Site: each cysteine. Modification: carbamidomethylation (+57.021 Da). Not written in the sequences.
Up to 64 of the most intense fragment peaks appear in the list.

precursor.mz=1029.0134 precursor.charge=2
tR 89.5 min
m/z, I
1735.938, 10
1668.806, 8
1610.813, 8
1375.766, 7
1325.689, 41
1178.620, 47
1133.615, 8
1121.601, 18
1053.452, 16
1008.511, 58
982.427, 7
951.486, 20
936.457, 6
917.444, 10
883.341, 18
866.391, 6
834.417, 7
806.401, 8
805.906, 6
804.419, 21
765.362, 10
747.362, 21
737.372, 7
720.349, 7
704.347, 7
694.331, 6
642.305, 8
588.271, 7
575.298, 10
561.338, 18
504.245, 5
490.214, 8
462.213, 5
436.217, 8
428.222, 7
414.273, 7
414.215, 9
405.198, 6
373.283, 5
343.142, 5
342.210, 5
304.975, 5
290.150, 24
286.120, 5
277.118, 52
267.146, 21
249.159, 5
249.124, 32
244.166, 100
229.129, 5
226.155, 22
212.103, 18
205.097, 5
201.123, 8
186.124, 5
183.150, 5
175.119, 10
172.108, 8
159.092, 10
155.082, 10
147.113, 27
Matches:
- FEIGPGMFGLGFGGEFGLPK, probability 0.99
Calculated monoisotopic mass: 2056.0128 Da
Matched intensity: 62%
Cleavages seen: 13 of 19
Peak annotations: y1 (147.113), internal-GP (155.082), internal-FG (205.097), internal-GPG (212.103), y2-H2O (226.155), y2 (244.166), a2 (249.124), b2 (277.118), internal-PGM (286.120), internal-GPGM (343.142), y4 (414.273), internal-PGMFG (490.214), y5 (561.338), y14-NH3^2 (720.349), y8 (804.419), y16^2 (805.906), y16^2 isotope (806.401), y17^2 (834.417), y9 (951.486), y10 (1008.511), y11 (1121.601), y12 (1178.620), y13 (1325.689), y16 (1610.813)

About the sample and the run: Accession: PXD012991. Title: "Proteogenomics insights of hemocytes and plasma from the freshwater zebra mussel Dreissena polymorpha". The specimen is from Dreissena polymorpha. The digest was prepared with trypsin. The instrument in this experiment was Q Exactive.